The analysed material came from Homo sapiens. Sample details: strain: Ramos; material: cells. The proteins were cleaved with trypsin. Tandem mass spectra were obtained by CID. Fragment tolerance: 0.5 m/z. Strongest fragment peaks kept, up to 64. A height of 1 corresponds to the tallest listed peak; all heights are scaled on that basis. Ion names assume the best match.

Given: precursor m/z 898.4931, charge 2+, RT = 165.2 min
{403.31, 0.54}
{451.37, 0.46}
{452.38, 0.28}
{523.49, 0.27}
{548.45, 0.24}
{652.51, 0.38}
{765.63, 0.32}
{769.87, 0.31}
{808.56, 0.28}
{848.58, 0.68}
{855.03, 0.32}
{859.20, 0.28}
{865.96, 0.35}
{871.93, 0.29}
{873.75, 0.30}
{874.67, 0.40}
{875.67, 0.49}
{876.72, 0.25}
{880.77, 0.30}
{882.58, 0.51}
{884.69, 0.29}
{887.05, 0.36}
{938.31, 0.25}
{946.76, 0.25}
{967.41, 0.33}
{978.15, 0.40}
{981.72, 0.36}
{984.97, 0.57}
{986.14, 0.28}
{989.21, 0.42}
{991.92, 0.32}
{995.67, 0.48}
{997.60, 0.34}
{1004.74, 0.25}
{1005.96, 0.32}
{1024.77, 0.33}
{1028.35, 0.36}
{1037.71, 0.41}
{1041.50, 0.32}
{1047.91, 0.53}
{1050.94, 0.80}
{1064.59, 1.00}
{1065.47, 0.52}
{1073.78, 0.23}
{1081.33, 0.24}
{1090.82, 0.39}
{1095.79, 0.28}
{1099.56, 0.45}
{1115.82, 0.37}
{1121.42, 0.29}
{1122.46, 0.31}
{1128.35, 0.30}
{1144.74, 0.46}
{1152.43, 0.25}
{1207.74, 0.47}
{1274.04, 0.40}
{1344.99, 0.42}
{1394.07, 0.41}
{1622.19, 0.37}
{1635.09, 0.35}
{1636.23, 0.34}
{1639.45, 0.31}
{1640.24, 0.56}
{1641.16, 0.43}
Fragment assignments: y3 +IDR (403.31), y10 (1144.74), y12 +AE (1344.99), b1 +(+304.21)-F (452.38), b2 +A (523.49), b3 +E (652.51), b4 +L (765.63), b6 +ET (995.67), y8-H2O (884.69)
Putative peptide: (+304.21)-FAELETILGDIDR
Match confidence: firm
Theoretical neutral mass: 1794.9688 Da
Explained intensity: 14%
Organism: Homo sapiens
Order not shown by the fragments: E5-T6, I7-D10, I11-R13